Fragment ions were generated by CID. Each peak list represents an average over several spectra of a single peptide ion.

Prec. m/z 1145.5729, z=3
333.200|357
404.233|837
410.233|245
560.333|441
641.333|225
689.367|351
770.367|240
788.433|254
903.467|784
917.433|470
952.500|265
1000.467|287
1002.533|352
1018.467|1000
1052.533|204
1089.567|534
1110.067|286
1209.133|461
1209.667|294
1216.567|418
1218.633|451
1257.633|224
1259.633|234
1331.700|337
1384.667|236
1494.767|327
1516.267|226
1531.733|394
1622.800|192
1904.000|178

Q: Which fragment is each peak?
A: 333.200 -> y2 +WK | 404.233 -> y3 +A | 560.333 -> y5 +GV | 689.367 -> y6 +E | 788.433 -> y7 +V | 903.467 -> y8 +D | 1002.533 -> y9 +V | 1089.567 -> y10 +S | 1218.633 -> y11 +E | 1331.700 -> y12 +L | 1494.767 -> y13 +Y | 1622.800 -> y14 +Q | 1904.000 -> y17 +PAL | 952.500 -> y17++ | 1110.067 -> y20++ +PAF | 1209.133 -> y22++ +PT | 1259.633 -> y23++ +T | 641.333 -> b6 | 770.367 -> b7 +E | 917.433 -> b8 +F | 1018.467 -> b9 +T | 1216.567 -> b11 +PT | 1384.667 -> b13 +PA | 1531.733 -> b14 +F | 1052.533 -> y19-H2O++ | 1000.467 -> b9-H2O

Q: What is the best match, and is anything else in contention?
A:
1) AETPIEEFTPTPAFPALQYLESVDVEGVAWK: 99%

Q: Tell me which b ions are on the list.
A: b6, b7, b8, b9, b11, b13 and b14.

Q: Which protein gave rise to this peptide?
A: SH3 and multiple ankyrin repeat domains protein 3 (Shank3, Q9JLU4), residues 590 to 620.

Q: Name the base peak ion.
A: Assignment for m/z 1018.467: b9, i.e. the first 9 residues (AETPIEEFT), charge 1+.

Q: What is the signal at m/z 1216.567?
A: The ion b11 accounts for m/z 1216.567: the first 11 residues (AETPIEEFTPT), charge 1+.